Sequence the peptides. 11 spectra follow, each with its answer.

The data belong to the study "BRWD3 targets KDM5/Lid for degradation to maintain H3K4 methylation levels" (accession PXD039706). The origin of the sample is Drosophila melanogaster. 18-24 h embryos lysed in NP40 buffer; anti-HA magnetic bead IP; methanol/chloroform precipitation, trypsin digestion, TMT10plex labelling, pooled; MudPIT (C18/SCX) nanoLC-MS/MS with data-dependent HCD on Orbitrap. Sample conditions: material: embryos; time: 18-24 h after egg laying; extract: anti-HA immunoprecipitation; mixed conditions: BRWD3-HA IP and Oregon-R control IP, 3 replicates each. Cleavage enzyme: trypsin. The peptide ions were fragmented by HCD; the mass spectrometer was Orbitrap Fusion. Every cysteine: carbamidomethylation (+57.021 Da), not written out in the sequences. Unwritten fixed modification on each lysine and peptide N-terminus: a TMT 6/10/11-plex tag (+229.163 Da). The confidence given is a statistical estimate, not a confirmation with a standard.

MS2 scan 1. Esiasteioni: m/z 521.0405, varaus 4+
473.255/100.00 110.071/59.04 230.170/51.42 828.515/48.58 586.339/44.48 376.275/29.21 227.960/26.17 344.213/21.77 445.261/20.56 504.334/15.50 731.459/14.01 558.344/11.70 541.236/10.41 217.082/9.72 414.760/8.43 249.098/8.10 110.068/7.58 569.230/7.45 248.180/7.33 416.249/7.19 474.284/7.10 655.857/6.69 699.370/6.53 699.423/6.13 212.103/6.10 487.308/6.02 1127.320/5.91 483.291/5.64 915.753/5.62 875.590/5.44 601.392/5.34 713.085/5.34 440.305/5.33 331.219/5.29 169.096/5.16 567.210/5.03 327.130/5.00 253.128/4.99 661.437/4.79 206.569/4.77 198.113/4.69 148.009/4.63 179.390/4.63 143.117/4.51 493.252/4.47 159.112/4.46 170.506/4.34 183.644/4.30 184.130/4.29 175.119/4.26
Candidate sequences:
#1 NEIVSESQHPGGLQK (prob. 0.99)
Share of listed intensity explained: 68%
Taxon: Drosophila melanogaster
Observed mass: 2080.133 Da
Fragment matches:
473.255/100.00 [b2] 110.071/59.04 [H immonium] 230.170/51.42 [cleaved tag] 828.515/48.58 [y6] 586.339/44.48 [b3] 376.275/29.21 [y1] 227.960/26.17 [?] 344.213/21.77 [b1] 445.261/20.56 [a2] 504.334/15.50 [y2] 731.459/14.01 [y5] 558.344/11.70 [a3] 541.236/10.41 [?] 217.082/9.72 [int. SE] 414.760/8.43 [y6^2] 249.098/8.10 [?] 110.068/7.58 [?] 569.230/7.45 [?] 248.180/7.33 [?] 416.249/7.19 [?] 474.284/7.10 [?] 655.857/6.69 [?] 699.370/6.53 [?] 699.423/6.13 [?] 212.103/6.10 [int. PGG] 487.308/6.02 [y2-17] 1127.320/5.91 [?] 483.291/5.64 [y7^2] 915.753/5.62 [?] 875.590/5.44 [?] 601.392/5.34 [?] 713.085/5.34 [?] 440.305/5.33 [?] 331.219/5.29 [?] 169.096/5.16 [?] 567.210/5.03 [?] 327.130/5.00 [?] 253.128/4.99 [?] 661.437/4.79 [?] 206.569/4.77 [?] 198.113/4.69 [?] 148.009/4.63 [?] 179.390/4.63 [?] 143.117/4.51 [?] 493.252/4.47 [?] 159.112/4.46 [?] 170.506/4.34 [?] 183.644/4.30 [?] 184.130/4.29 [?] 175.119/4.26 [?]

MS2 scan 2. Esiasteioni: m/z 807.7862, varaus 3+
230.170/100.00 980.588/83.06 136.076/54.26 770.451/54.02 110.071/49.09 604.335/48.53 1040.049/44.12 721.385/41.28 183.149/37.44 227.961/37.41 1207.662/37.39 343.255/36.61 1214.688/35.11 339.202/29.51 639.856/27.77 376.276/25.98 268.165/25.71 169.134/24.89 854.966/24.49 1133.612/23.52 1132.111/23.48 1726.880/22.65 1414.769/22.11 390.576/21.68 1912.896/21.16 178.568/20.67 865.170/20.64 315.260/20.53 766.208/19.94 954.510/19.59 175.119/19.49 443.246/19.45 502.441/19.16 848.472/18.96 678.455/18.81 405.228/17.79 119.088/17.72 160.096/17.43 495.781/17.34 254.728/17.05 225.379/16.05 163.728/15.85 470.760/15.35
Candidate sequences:
#1 IPVRPNEGDAYPLGALPVGTR (prob. 0.90)
Share of listed intensity explained: 56%
Observed mass: 2420.337 Da
Fragment matches:
230.170/100.00 [cleaved tag] 980.588/83.06 [y10] 136.076/54.26 [Y immonium] 770.451/54.02 [y8] 110.071/49.09 [?] 604.335/48.53 [b9^2] 1040.049/44.12 [y20^2] 721.385/41.28 [b11^2] 183.149/37.44 [?] 227.961/37.41 [?] 1207.662/37.39 [b9] 343.255/36.61 [b1] 1214.688/35.11 [y12] 339.202/29.51 [int. PLGA] 639.856/27.77 [b10^2] 376.276/25.98 [?] 268.165/25.71 [int. PLG] 169.134/24.89 [?] 854.966/24.49 [b14^2] 1133.612/23.52 [?] 1132.111/23.48 [?] 1726.880/22.65 [y17] 1414.769/22.11 [?] 390.576/21.68 [?] 1912.896/21.16 [?] 178.568/20.67 [?] 865.170/20.64 [?] 315.260/20.53 [a1] 766.208/19.94 [?] 954.510/19.59 [?] 175.119/19.49 [y1] 443.246/19.45 [?] 502.441/19.16 [?] 848.472/18.96 [?] 678.455/18.81 [b4-17] 405.228/17.79 [?] 119.088/17.72 [?] 160.096/17.43 [?] 495.781/17.34 [?] 254.728/17.05 [?] 225.379/16.05 [?] 163.728/15.85 [?] 470.760/15.35 [?]

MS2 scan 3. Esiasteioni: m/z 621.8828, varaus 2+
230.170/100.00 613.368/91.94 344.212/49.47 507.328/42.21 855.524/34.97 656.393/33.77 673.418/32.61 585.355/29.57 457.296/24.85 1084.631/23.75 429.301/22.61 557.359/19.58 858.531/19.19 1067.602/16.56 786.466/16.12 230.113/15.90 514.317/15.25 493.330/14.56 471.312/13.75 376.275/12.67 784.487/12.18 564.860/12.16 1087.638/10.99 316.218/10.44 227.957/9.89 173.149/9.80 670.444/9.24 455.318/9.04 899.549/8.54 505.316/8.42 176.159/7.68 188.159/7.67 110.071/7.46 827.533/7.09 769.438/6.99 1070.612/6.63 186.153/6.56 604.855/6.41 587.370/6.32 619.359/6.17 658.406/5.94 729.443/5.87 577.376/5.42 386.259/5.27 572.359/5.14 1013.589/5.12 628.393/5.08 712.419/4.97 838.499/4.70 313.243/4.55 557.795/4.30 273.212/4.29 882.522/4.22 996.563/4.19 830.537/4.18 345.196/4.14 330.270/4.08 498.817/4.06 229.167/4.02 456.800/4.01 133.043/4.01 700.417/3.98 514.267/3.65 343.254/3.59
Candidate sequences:
#1 NLQANPK (prob. 0.98)
Share of listed intensity explained: 50%
Taxon: Drosophila melanogaster
Observed mass: 1241.751 Da
Fragment matches:
230.170/100.00 [cleaved tag] 613.368/91.94 [precursor-17^2] 344.212/49.47 [b1] 507.328/42.21 [?] 855.524/34.97 [?] 656.393/33.77 [b4] 673.418/32.61 [?] 585.355/29.57 [b3] 457.296/24.85 [b2] 1084.631/23.75 [?] 429.301/22.61 [a2] 557.359/19.58 [a3] 858.531/19.19 [?] 1067.602/16.56 [?] 786.466/16.12 [y5] 230.113/15.90 [?] 514.317/15.25 [?] 493.330/14.56 [?] 471.312/13.75 [?] 376.275/12.67 [y1] 784.487/12.18 [?] 564.860/12.16 [?] 1087.638/10.99 [?] 316.218/10.44 [a1] 227.957/9.89 [?] 173.149/9.80 [?] 670.444/9.24 [?] 455.318/9.04 [y2-18] 899.549/8.54 [y6] 505.316/8.42 [?] 176.159/7.68 [?] 188.159/7.67 [?] 110.071/7.46 [?] 827.533/7.09 [?] 769.438/6.99 [y5-17] 1070.612/6.63 [?] 186.153/6.56 [?] 604.855/6.41 [?] 587.370/6.32 [y3] 619.359/6.17 [?] 658.406/5.94 [y4] 729.443/5.87 [?] 577.376/5.42 [?] 386.259/5.27 [?] 572.359/5.14 [?] 1013.589/5.12 [?] 628.393/5.08 [a4] 712.419/4.97 [?] 838.499/4.70 [?] 313.243/4.55 [?] 557.795/4.30 [?] 273.212/4.29 [?] 882.522/4.22 [y6-17] 996.563/4.19 [?] 830.537/4.18 [?] 345.196/4.14 [?] 330.270/4.08 [?] 498.817/4.06 [?] 229.167/4.02 [?] 456.800/4.01 [?] 133.043/4.01 [?] 700.417/3.98 [?] 514.267/3.65 [?] 343.254/3.59 [?]

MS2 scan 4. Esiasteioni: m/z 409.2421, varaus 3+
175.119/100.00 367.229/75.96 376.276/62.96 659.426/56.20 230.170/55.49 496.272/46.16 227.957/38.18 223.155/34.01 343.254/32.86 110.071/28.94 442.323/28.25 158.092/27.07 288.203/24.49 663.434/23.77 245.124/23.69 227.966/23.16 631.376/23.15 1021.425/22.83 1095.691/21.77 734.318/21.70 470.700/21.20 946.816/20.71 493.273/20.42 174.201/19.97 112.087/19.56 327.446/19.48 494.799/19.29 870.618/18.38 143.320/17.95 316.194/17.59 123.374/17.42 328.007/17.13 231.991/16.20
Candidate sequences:
#1 HEVTIELR (prob. 0.98)
Share of listed intensity explained: 41%
Taxon: Drosophila melanogaster
Observed mass: 1224.704 Da
Fragment matches:
175.119/100.00 [y1] 367.229/75.96 [b1] 376.276/62.96 [?] 659.426/56.20 [?] 230.170/55.49 [cleaved tag] 496.272/46.16 [b2] 227.957/38.18 [?] 223.155/34.01 [?] 343.254/32.86 [?] 110.071/28.94 [H immonium] 442.323/28.25 [?] 158.092/27.07 [y1-17] 288.203/24.49 [y2] 663.434/23.77 [?] 245.124/23.69 [?] 227.966/23.16 [?] 631.376/23.15 [y5] 1021.425/22.83 [?] 1095.691/21.77 [?] 734.318/21.70 [?] 470.700/21.20 [?] 946.816/20.71 [?] 493.273/20.42 [?] 174.201/19.97 [?] 112.087/19.56 [R-17 immonium] 327.446/19.48 [?] 494.799/19.29 [?] 870.618/18.38 [?] 143.320/17.95 [?] 316.194/17.59 [y5^2] 123.374/17.42 [?] 328.007/17.13 [?] 231.991/16.20 [?]

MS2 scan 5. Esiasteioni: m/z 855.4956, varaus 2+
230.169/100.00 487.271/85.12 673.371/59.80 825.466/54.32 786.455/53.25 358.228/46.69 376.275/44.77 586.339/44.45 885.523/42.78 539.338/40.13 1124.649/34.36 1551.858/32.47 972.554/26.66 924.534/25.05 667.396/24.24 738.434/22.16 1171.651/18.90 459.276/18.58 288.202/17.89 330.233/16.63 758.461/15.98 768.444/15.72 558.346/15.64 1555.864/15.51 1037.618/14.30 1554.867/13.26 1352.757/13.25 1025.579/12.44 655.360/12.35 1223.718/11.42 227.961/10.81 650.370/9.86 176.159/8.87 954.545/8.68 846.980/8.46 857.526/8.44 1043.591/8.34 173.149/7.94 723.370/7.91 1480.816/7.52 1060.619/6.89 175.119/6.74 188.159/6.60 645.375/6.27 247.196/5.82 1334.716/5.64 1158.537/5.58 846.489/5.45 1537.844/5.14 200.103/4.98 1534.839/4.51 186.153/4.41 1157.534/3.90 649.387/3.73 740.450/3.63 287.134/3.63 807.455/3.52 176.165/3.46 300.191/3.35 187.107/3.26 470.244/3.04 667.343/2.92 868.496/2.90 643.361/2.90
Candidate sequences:
#1 QEVSLVSAQYK (prob. 0.99)
Share of listed intensity explained: 84%
Taxon: Drosophila melanogaster
Observed mass: 1708.977 Da
Fragment matches:
230.169/100.00 [cleaved tag] 487.271/85.12 [b2] 673.371/59.80 [b4] 825.466/54.32 [y5] 786.455/53.25 [b5] 358.228/46.69 [b1] 376.275/44.77 [y1] 586.339/44.45 [b3] 885.523/42.78 [b6] 539.338/40.13 [y2] 1124.649/34.36 [y8] 1551.858/32.47 [?] 972.554/26.66 [b7] 924.534/25.05 [y6] 667.396/24.24 [y3] 738.434/22.16 [y4] 1171.651/18.90 [b9] 459.276/18.58 [a2] 288.202/17.89 [?] 330.233/16.63 [a1] 758.461/15.98 [a5] 768.444/15.72 [b5-18] 558.346/15.64 [a3] 1555.864/15.51 [?] 1037.618/14.30 [y7] 1554.867/13.26 [?] 1352.757/13.25 [y10] 1025.579/12.44 [b8-18] 655.360/12.35 [b4-18] 1223.718/11.42 [y9] 227.961/10.81 [?] 650.370/9.86 [y3-17] 176.159/8.87 [?] 954.545/8.68 [b7-18] 846.980/8.46 [precursor-17^2] 857.526/8.44 [a6] 1043.591/8.34 [b8] 173.149/7.94 [?] 723.370/7.91 [?] 1480.816/7.52 [?] 1060.619/6.89 [?] 175.119/6.74 [?] 188.159/6.60 [?] 645.375/6.27 [a4] 247.196/5.82 [?] 1334.716/5.64 [b10] 1158.537/5.58 [?] 846.489/5.45 [precursor-18^2] 1537.844/5.14 [?] 200.103/4.98 [int. AQ] 1534.839/4.51 [?] 186.153/4.41 [?] 1157.534/3.90 [?] 649.387/3.73 [y3-18] 740.450/3.63 [?] 287.134/3.63 [int. SAQ] 807.455/3.52 [y5-18] 176.165/3.46 [?] 300.191/3.35 [int. VSL] 187.107/3.26 [int. VS] 470.244/3.04 [b2-17] 667.343/2.92 [?] 868.496/2.90 [b6-17] 643.361/2.90 [?]

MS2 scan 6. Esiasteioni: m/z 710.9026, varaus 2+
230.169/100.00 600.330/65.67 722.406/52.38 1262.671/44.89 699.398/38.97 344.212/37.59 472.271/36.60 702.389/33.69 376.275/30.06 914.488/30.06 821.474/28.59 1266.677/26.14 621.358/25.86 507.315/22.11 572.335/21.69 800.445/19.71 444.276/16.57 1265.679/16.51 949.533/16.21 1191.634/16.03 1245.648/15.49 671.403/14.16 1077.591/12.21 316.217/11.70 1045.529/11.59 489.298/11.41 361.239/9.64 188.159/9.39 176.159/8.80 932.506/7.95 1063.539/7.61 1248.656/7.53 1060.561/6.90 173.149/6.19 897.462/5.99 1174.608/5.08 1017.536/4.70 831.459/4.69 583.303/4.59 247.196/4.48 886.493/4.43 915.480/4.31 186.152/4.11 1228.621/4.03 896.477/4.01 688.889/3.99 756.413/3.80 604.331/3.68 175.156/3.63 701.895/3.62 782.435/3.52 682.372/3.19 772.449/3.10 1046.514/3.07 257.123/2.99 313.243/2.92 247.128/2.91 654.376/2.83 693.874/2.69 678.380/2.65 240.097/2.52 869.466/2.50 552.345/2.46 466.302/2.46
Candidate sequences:
#1 NQQVTNMK (prob. 0.99)
Share of listed intensity explained: 74%
Taxon: Drosophila melanogaster
Observed mass: 1419.791 Da
Fragment matches:
230.169/100.00 [cleaved tag] 600.330/65.67 [b3] 722.406/52.38 [y4] 1262.671/44.89 [?] 699.398/38.97 [b4] 344.212/37.59 [b1] 472.271/36.60 [b2] 702.389/33.69 [precursor-17^2] 376.275/30.06 [y1] 914.488/30.06 [b6] 821.474/28.59 [y5] 1266.677/26.14 [?] 621.358/25.86 [y3] 507.315/22.11 [y2] 572.335/21.69 [a3] 800.445/19.71 [b5] 444.276/16.57 [a2] 1265.679/16.51 [?] 949.533/16.21 [y6] 1191.634/16.03 [?] 1245.648/15.49 [?] 671.403/14.16 [a4] 1077.591/12.21 [y7] 316.217/11.70 [a1] 1045.529/11.59 [b7] 489.298/11.41 [?] 361.239/9.64 [?] 188.159/9.39 [?] 176.159/8.80 [?] 932.506/7.95 [y6-17] 1063.539/7.61 [?] 1248.656/7.53 [?] 1060.561/6.90 [y7-17] 173.149/6.19 [?] 897.462/5.99 [b6-17] 1174.608/5.08 [?] 1017.536/4.70 [a7] 831.459/4.69 [?] 583.303/4.59 [b3-17] 247.196/4.48 [?] 886.493/4.43 [a6] 915.480/4.31 [?] 186.152/4.11 [?] 1228.621/4.03 [?] 896.477/4.01 [b6-18] 688.889/3.99 [?] 756.413/3.80 [?] 604.331/3.68 [y3-17] 175.156/3.63 [?] 701.895/3.62 [precursor-18^2] 782.435/3.52 [b5-18] 682.372/3.19 [b4-17] 772.449/3.10 [a5] 1046.514/3.07 [?] 257.123/2.99 [int. QQ] 313.243/2.92 [?] 247.128/2.91 [?] 654.376/2.83 [?] 693.874/2.69 [?] 678.380/2.65 [?] 240.097/2.52 [?] 869.466/2.50 [?] 552.345/2.46 [?] 466.302/2.46 [?]

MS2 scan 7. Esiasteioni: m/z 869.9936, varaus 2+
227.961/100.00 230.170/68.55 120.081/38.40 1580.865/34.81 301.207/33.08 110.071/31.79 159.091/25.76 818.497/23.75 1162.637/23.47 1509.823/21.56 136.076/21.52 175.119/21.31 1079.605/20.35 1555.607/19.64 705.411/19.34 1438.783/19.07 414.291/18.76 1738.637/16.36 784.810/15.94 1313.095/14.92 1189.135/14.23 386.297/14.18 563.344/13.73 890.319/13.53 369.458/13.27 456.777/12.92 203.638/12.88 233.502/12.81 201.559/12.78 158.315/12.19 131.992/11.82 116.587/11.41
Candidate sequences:
#1 ALYAGLFNWLVSR (prob. 0.99)
Share of listed intensity explained: 47%
Taxon: Drosophila melanogaster
Observed mass: 1737.973 Da
Fragment matches:
227.961/100.00 [?] 230.170/68.55 [cleaved tag] 120.081/38.40 [F immonium] 1580.865/34.81 [?] 301.207/33.08 [b1] 110.071/31.79 [?] 159.091/25.76 [W immonium] 818.497/23.75 [b6] 1162.637/23.47 [y10] 1509.823/21.56 [?] 136.076/21.52 [Y immonium] 175.119/21.31 [y1] 1079.605/20.35 [b8] 1555.607/19.64 [?] 705.411/19.34 [b5] 1438.783/19.07 [y12] 414.291/18.76 [b2] 1738.637/16.36 [?] 784.810/15.94 [?] 1313.095/14.92 [?] 1189.135/14.23 [?] 386.297/14.18 [a2] 563.344/13.73 [?] 890.319/13.53 [?] 369.458/13.27 [?] 456.777/12.92 [?] 203.638/12.88 [?] 233.502/12.81 [?] 201.559/12.78 [?] 158.315/12.19 [?] 131.992/11.82 [?] 116.587/11.41 [?]

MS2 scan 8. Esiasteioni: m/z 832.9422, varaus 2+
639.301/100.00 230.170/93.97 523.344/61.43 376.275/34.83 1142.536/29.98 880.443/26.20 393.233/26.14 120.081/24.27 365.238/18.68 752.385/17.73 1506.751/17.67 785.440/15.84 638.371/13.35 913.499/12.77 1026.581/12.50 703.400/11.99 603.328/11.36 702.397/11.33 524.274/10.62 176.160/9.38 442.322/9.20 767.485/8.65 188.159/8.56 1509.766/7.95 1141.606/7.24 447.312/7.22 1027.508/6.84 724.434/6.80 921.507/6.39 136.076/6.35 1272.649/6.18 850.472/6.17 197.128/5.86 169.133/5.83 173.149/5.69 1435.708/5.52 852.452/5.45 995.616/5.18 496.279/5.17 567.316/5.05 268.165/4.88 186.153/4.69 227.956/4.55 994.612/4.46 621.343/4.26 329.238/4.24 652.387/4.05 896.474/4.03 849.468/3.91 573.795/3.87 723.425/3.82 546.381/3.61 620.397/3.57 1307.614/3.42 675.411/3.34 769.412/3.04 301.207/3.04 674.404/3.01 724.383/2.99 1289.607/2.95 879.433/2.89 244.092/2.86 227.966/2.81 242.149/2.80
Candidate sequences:
#1 YMDIQFDFK (prob. 0.99)
Share of listed intensity explained: 71%
Observed mass: 1663.870 Da
Fragment matches:
639.301/100.00 [b3] 230.170/93.97 [cleaved tag] 523.344/61.43 [y2] 376.275/34.83 [y1] 1142.536/29.98 [b7] 880.443/26.20 [b5] 393.233/26.14 [b1] 120.081/24.27 [F immonium] 365.238/18.68 [a1] 752.385/17.73 [b4] 1506.751/17.67 [?] 785.440/15.84 [y4] 638.371/13.35 [y3] 913.499/12.77 [y5] 1026.581/12.50 [y6] 703.400/11.99 [?] 603.328/11.36 [?] 702.397/11.33 [?] 524.274/10.62 [b2] 176.160/9.38 [?] 442.322/9.20 [?] 767.485/8.65 [?] 188.159/8.56 [?] 1509.766/7.95 [?] 1141.606/7.24 [y7] 447.312/7.22 [?] 1027.508/6.84 [b6] 724.434/6.80 [?] 921.507/6.39 [?] 136.076/6.35 [Y immonium] 1272.649/6.18 [y8] 850.472/6.17 [?] 197.128/5.86 [?] 169.133/5.83 [?] 173.149/5.69 [?] 1435.708/5.52 [?] 852.452/5.45 [a5] 995.616/5.18 [?] 496.279/5.17 [a2] 567.316/5.05 [?] 268.165/4.88 [?] 186.153/4.69 [?] 227.956/4.55 [?] 994.612/4.46 [?] 621.343/4.26 [y3-17] 329.238/4.24 [?] 652.387/4.05 [?] 896.474/4.03 [y5-17] 849.468/3.91 [?] 573.795/3.87 [?] 723.425/3.82 [?] 546.381/3.61 [?] 620.397/3.57 [?] 1307.614/3.42 [?] 675.411/3.34 [?] 769.412/3.04 [?] 301.207/3.04 [?] 674.404/3.01 [?] 724.383/2.99 [?] 1289.607/2.95 [b8] 879.433/2.89 [?] 244.092/2.86 [?] 227.966/2.81 [?] 242.149/2.80 [int. IQ]

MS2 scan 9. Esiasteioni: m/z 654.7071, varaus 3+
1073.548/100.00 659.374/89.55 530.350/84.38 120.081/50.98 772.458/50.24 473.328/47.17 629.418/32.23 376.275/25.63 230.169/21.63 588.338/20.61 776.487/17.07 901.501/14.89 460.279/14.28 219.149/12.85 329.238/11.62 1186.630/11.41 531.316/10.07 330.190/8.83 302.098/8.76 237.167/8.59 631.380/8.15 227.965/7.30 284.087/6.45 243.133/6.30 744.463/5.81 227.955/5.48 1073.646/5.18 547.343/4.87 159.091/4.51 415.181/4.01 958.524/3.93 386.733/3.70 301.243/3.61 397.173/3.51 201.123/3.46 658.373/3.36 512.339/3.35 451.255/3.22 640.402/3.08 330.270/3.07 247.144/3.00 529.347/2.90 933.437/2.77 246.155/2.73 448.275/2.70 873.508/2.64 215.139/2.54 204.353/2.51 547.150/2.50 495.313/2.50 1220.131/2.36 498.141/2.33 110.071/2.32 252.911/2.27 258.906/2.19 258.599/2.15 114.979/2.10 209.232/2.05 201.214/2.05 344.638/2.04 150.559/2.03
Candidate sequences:
#1 VMAGALEGDIFVGPK (prob. 0.99)
Share of listed intensity explained: 87%
Taxon: Drosophila melanogaster
Observed mass: 1961.099 Da
Fragment matches:
1073.548/100.00 [b9] 659.374/89.55 [b5] 530.350/84.38 [y3] 120.081/50.98 [F immonium] 772.458/50.24 [b6] 473.328/47.17 [y2] 629.418/32.23 [y4] 376.275/25.63 [y1] 230.169/21.63 [cleaved tag] 588.338/20.61 [b4] 776.487/17.07 [y5] 901.501/14.89 [b7] 460.279/14.28 [b2] 219.149/12.85 [int. FV-28] 329.238/11.62 [b1] 1186.630/11.41 [b10] 531.316/10.07 [b3] 330.190/8.83 [?] 302.098/8.76 [int. EGD] 237.167/8.59 [y2^2] 631.380/8.15 [a5] 227.965/7.30 [?] 284.087/6.45 [int. EGD-18] 243.133/6.30 [int. LE] 744.463/5.81 [a6] 227.955/5.48 [?] 1073.646/5.18 [?] 547.343/4.87 [?] 159.091/4.51 [?] 415.181/4.01 [int. LEGD] 958.524/3.93 [b8] 386.733/3.70 [?] 301.243/3.61 [a1] 397.173/3.51 [?] 201.123/3.46 [?] 658.373/3.36 [?] 512.339/3.35 [y3-18] 451.255/3.22 [?] 640.402/3.08 [?] 330.270/3.07 [?] 247.144/3.00 [int. FV] 529.347/2.90 [?] 933.437/2.77 [?] 246.155/2.73 [?] 448.275/2.70 [?] 873.508/2.64 [a7] 215.139/2.54 [int. LE-28] 204.353/2.51 [?] 547.150/2.50 [?] 495.313/2.50 [?] 1220.131/2.36 [?] 498.141/2.33 [?] 110.071/2.32 [?] 252.911/2.27 [?] 258.906/2.19 [?] 258.599/2.15 [?] 114.979/2.10 [?] 209.232/2.05 [?] 201.214/2.05 [?] 344.638/2.04 [?] 150.559/2.03 [?]

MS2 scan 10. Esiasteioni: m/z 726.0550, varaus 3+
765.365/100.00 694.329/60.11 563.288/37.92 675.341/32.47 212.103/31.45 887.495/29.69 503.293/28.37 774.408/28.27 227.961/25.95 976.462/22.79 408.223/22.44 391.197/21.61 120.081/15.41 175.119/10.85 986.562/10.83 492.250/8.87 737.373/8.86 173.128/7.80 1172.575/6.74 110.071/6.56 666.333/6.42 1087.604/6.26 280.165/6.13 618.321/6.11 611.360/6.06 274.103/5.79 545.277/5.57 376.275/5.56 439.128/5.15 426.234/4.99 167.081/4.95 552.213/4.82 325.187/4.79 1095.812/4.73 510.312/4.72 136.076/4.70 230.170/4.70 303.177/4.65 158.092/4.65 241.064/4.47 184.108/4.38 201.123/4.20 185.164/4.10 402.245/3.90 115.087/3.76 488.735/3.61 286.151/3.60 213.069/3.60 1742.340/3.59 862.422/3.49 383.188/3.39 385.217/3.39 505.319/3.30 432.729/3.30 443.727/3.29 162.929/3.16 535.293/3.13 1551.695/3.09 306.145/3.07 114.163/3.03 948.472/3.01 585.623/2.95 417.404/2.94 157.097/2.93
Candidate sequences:
#1 MMAMAPNLTVLVGDTVGAR (prob. 0.99)
Share of listed intensity explained: 73%
Observed mass: 2175.143 Da
Fragment matches:
765.365/100.00 [b5] 694.329/60.11 [b4] 563.288/37.92 [b3] 675.341/32.47 [y7] 212.103/31.45 [int. PN] 887.495/29.69 [y9] 503.293/28.37 [y5] 774.408/28.27 [y8] 227.961/25.95 [?] 976.462/22.79 [b7] 408.223/22.44 [?] 391.197/21.61 [?] 120.081/15.41 [?] 175.119/10.85 [y1] 986.562/10.83 [y10] 492.250/8.87 [b2] 737.373/8.86 [a5] 173.128/7.80 [int. TV-28] 1172.575/6.74 [b9-18] 110.071/6.56 [?] 666.333/6.42 [a4] 1087.604/6.26 [y11] 280.165/6.13 [?] 618.321/6.11 [y6] 611.360/6.06 [?] 274.103/5.79 [int. GDT] 545.277/5.57 [b3-18] 376.275/5.56 [?] 439.128/5.15 [?] 426.234/4.99 [int. PNLT] 167.081/4.95 [?] 552.213/4.82 [?] 325.187/4.79 [int. PNL] 1095.812/4.73 [?] 510.312/4.72 [?] 136.076/4.70 [?] 230.170/4.70 [cleaved tag] 303.177/4.65 [y3] 158.092/4.65 [y1-17] 241.064/4.47 [?] 184.108/4.38 [int. PN-28] 201.123/4.20 [int. TV] 185.164/4.10 [?] 402.245/3.90 [y4] 115.087/3.76 [?] 488.735/3.61 [?] 286.151/3.60 [y3-17] 213.069/3.60 [?] 1742.340/3.59 [?] 862.422/3.49 [b6] 383.188/3.39 [?] 385.217/3.39 [y4-17] 505.319/3.30 [?] 432.729/3.30 [?] 443.727/3.29 [?] 162.929/3.16 [?] 535.293/3.13 [a3] 1551.695/3.09 [?] 306.145/3.07 [?] 114.163/3.03 [?] 948.472/3.01 [a7] 585.623/2.95 [?] 417.404/2.94 [?] 157.097/2.93 [int. VG]

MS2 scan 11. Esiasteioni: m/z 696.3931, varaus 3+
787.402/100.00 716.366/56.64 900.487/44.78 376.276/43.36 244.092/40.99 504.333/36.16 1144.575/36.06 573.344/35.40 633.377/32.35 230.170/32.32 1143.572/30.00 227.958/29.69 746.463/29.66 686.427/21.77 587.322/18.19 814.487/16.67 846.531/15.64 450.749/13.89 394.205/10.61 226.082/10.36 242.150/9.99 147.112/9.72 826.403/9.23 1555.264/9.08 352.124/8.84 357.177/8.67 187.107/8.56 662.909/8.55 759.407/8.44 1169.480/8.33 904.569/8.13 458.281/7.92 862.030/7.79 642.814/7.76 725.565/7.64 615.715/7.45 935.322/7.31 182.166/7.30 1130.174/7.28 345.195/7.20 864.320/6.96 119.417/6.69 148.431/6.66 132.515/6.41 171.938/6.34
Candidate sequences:
#1 DIEEAIQDVVLEQK (prob. 0.99)
Share of listed intensity explained: 64%
Observed mass: 2086.157 Da
Fragment matches:
787.402/100.00 [b5] 716.366/56.64 [b4] 900.487/44.78 [b6] 376.276/43.36 [y1] 244.092/40.99 [int. QD] 504.333/36.16 [y2] 1144.575/36.06 [b8+i] 573.344/35.40 [?] 633.377/32.35 [y3] 230.170/32.32 [cleaved tag] 1143.572/30.00 [b8] 227.958/29.69 [?] 746.463/29.66 [y4] 686.427/21.77 [?] 587.322/18.19 [b3] 814.487/16.67 [?] 846.531/15.64 [?] 450.749/13.89 [?] 394.205/10.61 [?] 226.082/10.36 [?] 242.150/9.99 [int. IQ] 147.112/9.72 [?] 826.403/9.23 [?] 1555.264/9.08 [?] 352.124/8.84 [?] 357.177/8.67 [int. IQD] 187.107/8.56 [?] 662.909/8.55 [?] 759.407/8.44 [a5] 1169.480/8.33 [?] 904.569/8.13 [?] 458.281/7.92 [b2] 862.030/7.79 [?] 642.814/7.76 [?] 725.565/7.64 [?] 615.715/7.45 [?] 935.322/7.31 [?] 182.166/7.30 [?] 1130.174/7.28 [?] 345.195/7.20 [b1] 864.320/6.96 [?] 119.417/6.69 [?] 148.431/6.66 [?] 132.515/6.41 [?] 171.938/6.34 [?]